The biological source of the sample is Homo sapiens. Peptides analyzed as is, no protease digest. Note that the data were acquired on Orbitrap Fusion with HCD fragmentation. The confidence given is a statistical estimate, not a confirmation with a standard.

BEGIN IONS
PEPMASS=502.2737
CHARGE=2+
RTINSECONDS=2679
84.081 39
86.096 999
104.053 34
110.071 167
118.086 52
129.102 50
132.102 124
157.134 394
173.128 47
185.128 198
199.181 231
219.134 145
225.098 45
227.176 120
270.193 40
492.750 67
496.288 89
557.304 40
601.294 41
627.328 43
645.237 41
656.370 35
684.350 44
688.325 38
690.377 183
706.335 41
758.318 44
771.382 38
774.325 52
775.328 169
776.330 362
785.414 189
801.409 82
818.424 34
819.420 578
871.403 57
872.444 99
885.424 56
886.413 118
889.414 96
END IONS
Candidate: ALESRVESI (0.99)
Modifications: none; Monoisotopic mass: 1002.5346 Da; Explained intensity: 58%; Bond coverage: 6 of 8; Source protein: Prefoldin subunit 4 (PFDN4, Q9NQP4); Location: 100-108; Protein's organism: Homo sapiens; Measured neutral mass: 1002.533 Da
What each peak is:
132.10 y1 +I
219.13 y2 +S
690.38 y6
819.42 y7 +E
185.13 b2 +AL
557.30 b5 +ESR
656.37 b6 +V
785.41 b7 +E
872.44 b8 +S
801.41 y7-H2O
157.13 a2
86.10 imm. L/I
Another precursor seems to contribute: RLPEMGSNV/2 at m/z 501.76, with y1 118.09, b2 270.19, b4 496.29, b5 627.33, b6 684.35, b7 771.38, b8 885.42